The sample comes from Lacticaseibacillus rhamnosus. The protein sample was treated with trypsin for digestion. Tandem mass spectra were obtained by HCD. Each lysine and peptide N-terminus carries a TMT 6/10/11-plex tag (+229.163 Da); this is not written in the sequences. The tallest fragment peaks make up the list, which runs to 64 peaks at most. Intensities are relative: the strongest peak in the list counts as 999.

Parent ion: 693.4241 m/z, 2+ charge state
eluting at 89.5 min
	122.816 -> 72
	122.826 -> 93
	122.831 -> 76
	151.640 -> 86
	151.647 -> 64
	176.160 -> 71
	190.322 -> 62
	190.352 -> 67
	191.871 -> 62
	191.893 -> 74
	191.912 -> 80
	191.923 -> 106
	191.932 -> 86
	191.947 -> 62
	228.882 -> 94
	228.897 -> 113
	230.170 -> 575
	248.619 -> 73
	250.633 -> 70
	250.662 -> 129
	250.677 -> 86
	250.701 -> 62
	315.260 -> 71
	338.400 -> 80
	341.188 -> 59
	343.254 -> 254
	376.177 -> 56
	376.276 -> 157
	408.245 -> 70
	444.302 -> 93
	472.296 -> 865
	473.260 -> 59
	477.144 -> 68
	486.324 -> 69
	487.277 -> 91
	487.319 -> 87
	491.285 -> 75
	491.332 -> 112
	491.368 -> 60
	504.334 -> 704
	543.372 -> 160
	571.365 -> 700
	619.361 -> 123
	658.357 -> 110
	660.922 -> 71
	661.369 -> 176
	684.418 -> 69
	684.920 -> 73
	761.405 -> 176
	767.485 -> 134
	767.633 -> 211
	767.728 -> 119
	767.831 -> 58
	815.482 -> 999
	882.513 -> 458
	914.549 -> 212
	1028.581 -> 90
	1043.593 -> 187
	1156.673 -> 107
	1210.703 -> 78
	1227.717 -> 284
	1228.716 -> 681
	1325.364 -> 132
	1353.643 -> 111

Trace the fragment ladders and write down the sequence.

Precursor: m/z 693.4241; charge: 2+; neutral mass: 1384.834 Da.

y series, C-terminal end first, starting from the mass of water plus a proton (19.018):
y1 376.276: +357.258 = K(+229.16)
y2 504.334: +128.058 = Q
y3 619.361: +115.027 = D
y5 815.482: +196.121 = a gap that may be P + V (this step gives no order)
y6 914.549: +99.067 = V
y7 1043.593: +129.044 = E
Remainder from the last y ion to MH+: 342.25 = L/I with the terminal +229.16

For the b series, read from the N-terminus and start from a proton (1.007):
b1 343.254: +342.247 = L/I with the terminal +229.16
b2 472.296: +129.042 = E
b3 571.365: +99.069 = V
b5 767.485: +196.120 = a gap that may be P + V (this step gives no order)
b6 882.513: +115.028 = D
What remains between the final b ion and the whole peptide (MH+, less water)? 485.32 = a gap that may be K(+229.16) + Q (this step gives no order)

That gives LEV{196.120}DQK; these steps do not settle the rest. Read L as L or I.

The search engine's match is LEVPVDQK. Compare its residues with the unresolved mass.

196.120 = PV (calculated 196.121)
The whole peptide comes to 1384.833 Da, against 1384.834 measured.

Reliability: 99%
Explained peaks:
815.482 y5
472.296 b2
504.334 y2
571.365 b3
230.170 cleaved tag
882.513 b6
343.254 b1
914.549 y6
1043.593 y7
543.372 a3
376.276 y1
767.485 b5
619.361 y3
444.302 a2
684.920 p-H2O^2+ iso1
315.260 a1
408.245 y5^2+
486.324 y2-H2O
684.418 p-H2O^2+